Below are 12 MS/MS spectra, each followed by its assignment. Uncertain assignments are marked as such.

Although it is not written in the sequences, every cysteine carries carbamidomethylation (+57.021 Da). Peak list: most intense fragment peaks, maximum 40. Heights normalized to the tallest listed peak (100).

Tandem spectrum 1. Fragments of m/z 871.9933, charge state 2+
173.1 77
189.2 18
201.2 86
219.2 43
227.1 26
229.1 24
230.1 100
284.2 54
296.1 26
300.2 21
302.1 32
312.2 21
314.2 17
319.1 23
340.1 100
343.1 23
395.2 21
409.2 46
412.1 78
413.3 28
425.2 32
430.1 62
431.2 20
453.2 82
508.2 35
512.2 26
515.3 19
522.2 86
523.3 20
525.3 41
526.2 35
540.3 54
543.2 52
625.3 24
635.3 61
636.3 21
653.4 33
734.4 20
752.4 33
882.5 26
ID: SITQIPELLSIVETSL (confidence 90%)
Theoretical neutral mass: 1741.9713 Da
Matched intensity: 35%
Residues whose order the peaks leave open: S1-I2, P6-L8, L9-T14, S15-L16
Ion assignments:
173.1 → a2
201.2 → b2
219.2 → y2
284.2 → b3-H2O
302.1 → b3
412.1 → b4-H2O
430.1 → b4
515.3 → a5
525.3 → b5-H2O
543.2 → b5
882.5 → b8

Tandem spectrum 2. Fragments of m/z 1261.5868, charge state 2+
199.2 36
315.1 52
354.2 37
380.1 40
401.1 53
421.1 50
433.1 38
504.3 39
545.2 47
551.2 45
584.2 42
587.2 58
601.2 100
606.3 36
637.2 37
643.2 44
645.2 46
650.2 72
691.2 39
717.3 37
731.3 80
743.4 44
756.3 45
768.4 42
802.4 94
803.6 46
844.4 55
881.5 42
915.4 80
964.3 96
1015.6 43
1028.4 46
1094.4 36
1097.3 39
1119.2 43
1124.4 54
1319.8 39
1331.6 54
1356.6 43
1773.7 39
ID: AQDYVGDSSEDVNQVIAGLEEQR (confidence 90%)
Theoretical neutral mass: 2521.1569 Da
Matched intensity: 20%
Residues whose order the peaks leave open: A1-D3, Y4-D7, S9-V15, G18-R23
Ion assignments:
315.1 → b3
731.3 → y6
802.4 → y7
844.4 → y15 2+
915.4 → y8
1773.7 → y16

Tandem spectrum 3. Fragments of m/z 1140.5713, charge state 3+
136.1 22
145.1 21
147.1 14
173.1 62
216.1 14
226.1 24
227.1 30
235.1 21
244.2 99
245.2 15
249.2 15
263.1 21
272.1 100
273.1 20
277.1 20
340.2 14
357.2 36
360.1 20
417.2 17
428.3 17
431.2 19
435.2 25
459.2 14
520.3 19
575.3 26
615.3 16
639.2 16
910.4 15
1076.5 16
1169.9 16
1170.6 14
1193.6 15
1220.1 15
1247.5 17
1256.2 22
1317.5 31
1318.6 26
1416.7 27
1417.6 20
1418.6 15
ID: TAVYLTNFATGSNELGNHIVGANWGQEFALPK (confidence 90%)
Theoretical neutral mass: 3418.6946 Da
Matched intensity: 68%
Residues whose order the peaks leave open: T1-A2, L5-F8, G11-I19, G21-E27
Ion assignments:
136.1 → immonium Y
145.1 → a2
147.1 → y1
173.1 → b2
226.1 → y2-H2O
227.1 → y2-NH3
244.2 → y2
272.1 → b3
340.2 → y3-NH3
357.2 → y3
417.2 → b4-H2O
428.3 → y4
435.2 → b4
520.3 → a5
575.3 → y5
910.4 → b8
1169.9 → y22 2+
1220.1 → y23 2+
1317.5 → y12
1318.6 → y12 M+1
1416.7 → y13
1417.6 → y13 M+1

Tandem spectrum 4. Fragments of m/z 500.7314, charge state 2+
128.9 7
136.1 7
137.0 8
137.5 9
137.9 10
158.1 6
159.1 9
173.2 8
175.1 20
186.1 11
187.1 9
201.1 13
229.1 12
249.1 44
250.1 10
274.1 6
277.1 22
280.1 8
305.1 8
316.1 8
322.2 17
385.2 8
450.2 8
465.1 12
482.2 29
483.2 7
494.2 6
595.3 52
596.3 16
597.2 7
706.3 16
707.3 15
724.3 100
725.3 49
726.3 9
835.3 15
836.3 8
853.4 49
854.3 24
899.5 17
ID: FEELCFR (confidence 99%)
Theoretical neutral mass: 999.4484 Da
Matched intensity: 70%
Residues whose order the peaks leave open: none
Ion assignments:
158.1 → y1-NH3
175.1 → y1
249.1 → a2
277.1 → b2
305.1 → y2-NH3
322.2 → y2
465.1 → y3-NH3
482.2 → y3
483.2 → y3 M+1
595.3 → y4
596.3 → y4 M+1
706.3 → y5-H2O
724.3 → y5
725.3 → y5 M+1
835.3 → y6-H2O
853.4 → y6
854.3 → y6 M+1

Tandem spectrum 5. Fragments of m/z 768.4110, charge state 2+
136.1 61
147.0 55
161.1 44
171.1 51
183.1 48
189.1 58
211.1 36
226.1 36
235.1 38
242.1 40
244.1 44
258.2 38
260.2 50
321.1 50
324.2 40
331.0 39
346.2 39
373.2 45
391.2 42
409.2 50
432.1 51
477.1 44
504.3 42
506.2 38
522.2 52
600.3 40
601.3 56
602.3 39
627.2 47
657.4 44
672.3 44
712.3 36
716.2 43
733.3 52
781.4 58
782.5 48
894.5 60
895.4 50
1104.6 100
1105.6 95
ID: TSDQPIINYMILK (confidence 99%)
Theoretical neutral mass: 1534.8065 Da
Matched intensity: 34%
Residues whose order the peaks leave open: T1-S2, D3-Q4, P5-I6, N8-Y9
Ion assignments:
136.1 → immonium Y
147.0 → y1
161.1 → a2
189.1 → b2
260.2 → y2
373.2 → y3
391.2 → y6 2+
432.1 → b4
504.3 → y4
781.4 → y6
894.5 → y7
1104.6 → y9

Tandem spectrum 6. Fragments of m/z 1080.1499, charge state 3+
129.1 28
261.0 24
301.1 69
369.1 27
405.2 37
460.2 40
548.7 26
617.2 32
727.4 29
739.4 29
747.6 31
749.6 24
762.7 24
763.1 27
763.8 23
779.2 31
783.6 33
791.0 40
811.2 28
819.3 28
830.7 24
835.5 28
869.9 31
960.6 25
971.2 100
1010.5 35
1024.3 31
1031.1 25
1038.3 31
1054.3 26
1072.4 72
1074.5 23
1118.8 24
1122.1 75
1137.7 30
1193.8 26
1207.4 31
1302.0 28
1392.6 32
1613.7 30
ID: EMVEQMKPGTVIVDM[Oxidation]AAGQGGNCECTQPGK (confidence 60%) / EMVEQM[Oxidation]KPGTVIVDMAAGQGGNCECTQPGK (confidence 25%)
Localization is not certain.
Ion assignments, assuming the first:
129.1 → y1-H2O
261.0 → b2
301.1 → y3
617.2 → b5
779.2 → b14 2+
819.3 → y7
960.6 → y27 3+
1054.3 → y20 2+
1074.5 → precursor-H2O 3+
1207.4 → y11
1392.6 → y13

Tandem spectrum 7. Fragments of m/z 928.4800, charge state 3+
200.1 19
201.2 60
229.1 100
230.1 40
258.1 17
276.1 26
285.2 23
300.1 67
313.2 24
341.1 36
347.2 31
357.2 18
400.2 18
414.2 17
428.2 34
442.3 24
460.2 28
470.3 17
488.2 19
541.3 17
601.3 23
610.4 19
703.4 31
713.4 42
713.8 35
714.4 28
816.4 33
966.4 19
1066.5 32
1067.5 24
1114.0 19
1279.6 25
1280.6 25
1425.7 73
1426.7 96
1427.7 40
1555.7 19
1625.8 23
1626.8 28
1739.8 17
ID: VEAAGIQTGAFLAEPFDHLINELAEK (confidence 90%)
Theoretical neutral mass: 2782.4178 Da
Matched intensity: 56%
Residues whose order the peaks leave open: V1-E2, A4-G5, Q7-G9, A10-L12, A13-E14, P15-D17, H18-L19, N21-E22, E25-K26
Ion assignments:
201.2 → a2
229.1 → b2
258.1 → y2-H2O
276.1 → y2
300.1 → b3
347.2 → y3
400.2 → a5
414.2 → b9 2+
428.2 → b5
442.3 → y4-H2O
460.2 → y4
541.3 → b6
703.4 → y6
713.4 → y12 2+
816.4 → y7
1066.5 → y9
1067.5 → y9 M+1
1425.7 → y12
1625.8 → y14
1626.8 → y14 M+1

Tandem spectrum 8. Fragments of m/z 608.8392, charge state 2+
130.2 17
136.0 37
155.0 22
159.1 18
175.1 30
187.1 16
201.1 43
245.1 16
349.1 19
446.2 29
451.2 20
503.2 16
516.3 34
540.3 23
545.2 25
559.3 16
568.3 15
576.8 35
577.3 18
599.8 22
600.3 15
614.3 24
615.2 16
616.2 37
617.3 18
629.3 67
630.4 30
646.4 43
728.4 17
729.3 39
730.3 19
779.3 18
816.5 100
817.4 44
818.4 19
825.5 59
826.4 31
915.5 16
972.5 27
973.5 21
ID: M[Oxidation]PGVGISIGLTR (confidence 99%)
Theoretical neutral mass: 1215.6645 Da
Matched intensity: 41%
Residues whose order the peaks leave open: M1-P2, G5-I6, G9-T11
Ion assignments:
175.1 → y1
245.1 → b2
446.2 → y4
559.3 → y5
599.8 → precursor-H2O 2+
629.3 → y6-NH3
630.4 → y6-NH3 M+1
646.4 → y6
816.5 → y8
817.4 → y8 M+1
915.5 → y9
972.5 → y10
973.5 → y10 M+1

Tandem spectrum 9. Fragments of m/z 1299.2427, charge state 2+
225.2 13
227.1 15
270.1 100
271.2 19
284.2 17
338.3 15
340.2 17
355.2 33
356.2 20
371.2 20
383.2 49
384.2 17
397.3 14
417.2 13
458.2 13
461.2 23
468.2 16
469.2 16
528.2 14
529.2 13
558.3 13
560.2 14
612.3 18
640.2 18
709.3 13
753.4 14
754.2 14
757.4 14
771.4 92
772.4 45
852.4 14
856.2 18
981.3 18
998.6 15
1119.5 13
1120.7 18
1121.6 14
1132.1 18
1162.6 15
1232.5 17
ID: GVILLPMTAGSIVLAYNLPNVSNLK (confidence 90%)
Theoretical neutral mass: 2596.4662 Da
Matched intensity: 50%
Residues whose order the peaks leave open: G1-I3, L5-L14, A15-Y16, N17-L18, P19-N20, S22-K25
Ion assignments:
270.1 → b3
355.2 → a4
383.2 → b4
384.2 → b4 M+1
461.2 → y4
468.2 → a5
560.2 → y5
753.4 → y7-H2O
771.4 → y7
772.4 → y7 M+1
998.6 → y9
1232.5 → y11

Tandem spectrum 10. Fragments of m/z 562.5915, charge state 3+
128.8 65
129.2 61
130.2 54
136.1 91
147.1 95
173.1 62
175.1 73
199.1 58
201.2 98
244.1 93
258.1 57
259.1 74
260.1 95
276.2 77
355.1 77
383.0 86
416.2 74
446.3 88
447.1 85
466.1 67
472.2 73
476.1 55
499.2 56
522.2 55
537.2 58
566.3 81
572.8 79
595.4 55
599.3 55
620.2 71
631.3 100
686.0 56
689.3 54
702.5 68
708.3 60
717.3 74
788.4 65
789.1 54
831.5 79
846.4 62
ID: AFFCNSGAEANEGAIK (confidence 90%)
Theoretical neutral mass: 1684.7515 Da
Matched intensity: 18%
Residues whose order the peaks leave open: A1-A8, N11-A14
Ion assignments:
147.1 → y1
260.1 → y2
416.2 → y8 2+
631.3 → y6
702.5 → y7
831.5 → y8

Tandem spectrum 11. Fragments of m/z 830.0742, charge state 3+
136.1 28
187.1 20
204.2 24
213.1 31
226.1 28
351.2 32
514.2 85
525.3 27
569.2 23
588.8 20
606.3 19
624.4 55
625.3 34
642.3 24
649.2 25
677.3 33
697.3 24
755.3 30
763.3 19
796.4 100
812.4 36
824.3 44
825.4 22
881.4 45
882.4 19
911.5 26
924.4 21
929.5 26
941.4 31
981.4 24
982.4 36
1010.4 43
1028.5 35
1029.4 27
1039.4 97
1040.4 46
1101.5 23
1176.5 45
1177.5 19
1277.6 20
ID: TTTTPKPTTVPDFCEGIQYFGK (confidence 99%)
Theoretical neutral mass: 2487.1992 Da
Matched intensity: 52%
Residues whose order the peaks leave open: T2-P7, P11-F13, G21-K22
Ion assignments:
136.1 → immonium Y
187.1 → y2-NH3
204.2 → y2
351.2 → y3
514.2 → y4
624.4 → y5-H2O
642.3 → y5
755.3 → y6
796.4 → y21 3+
812.4 → y7
824.3 → precursor-H2O 3+
881.4 → y15 2+
911.5 → b9-H2O
924.4 → y8-NH3 or b17 2+
929.5 → b9
941.4 → y8
1028.5 → b10
1029.4 → b10 M+1
1101.5 → y9

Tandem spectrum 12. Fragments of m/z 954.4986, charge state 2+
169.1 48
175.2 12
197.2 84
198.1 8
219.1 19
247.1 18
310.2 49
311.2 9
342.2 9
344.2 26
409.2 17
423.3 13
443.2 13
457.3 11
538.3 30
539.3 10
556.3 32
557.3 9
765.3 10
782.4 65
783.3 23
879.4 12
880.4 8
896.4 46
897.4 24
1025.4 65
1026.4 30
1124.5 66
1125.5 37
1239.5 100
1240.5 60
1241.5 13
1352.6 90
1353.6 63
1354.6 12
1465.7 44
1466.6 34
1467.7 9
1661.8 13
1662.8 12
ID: VFPVILDVENPEFYAR (confidence 99%)
Theoretical neutral mass: 1906.9829 Da
Matched intensity: 76%
Residues whose order the peaks leave open: V1-F2, P11-F13, Y14-A15
Ion assignments:
175.2 → y1
219.1 → a2
247.1 → b2
344.2 → b3
409.2 → y3
443.2 → b4
538.3 → b5-H2O or y4-H2O
556.3 → y4 or b5
765.3 → y6-NH3
782.4 → y6
783.3 → y6 M+1
879.4 → y7-NH3
880.4 → y7-NH3 M+1
896.4 → y7
897.4 → y7 M+1
1025.4 → y8
1026.4 → y8 M+1
1124.5 → y9
1125.5 → y9 M+1
1239.5 → y10
1240.5 → y10 M+1
1352.6 → y11
1353.6 → y11 M+1
1465.7 → y12
1466.6 → y12 M+1
1661.8 → y14

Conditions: Organism of origin: Trichodesmium erythraeum IMS101. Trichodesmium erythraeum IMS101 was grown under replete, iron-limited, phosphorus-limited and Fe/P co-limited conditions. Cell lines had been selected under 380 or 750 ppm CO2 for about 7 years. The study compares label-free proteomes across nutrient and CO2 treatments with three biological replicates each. Protease used: trypsin. Tandem mass spectra were obtained on Orbitrap Fusion. Fragments were measured at unit resolution, so match them within 0.5 m/z.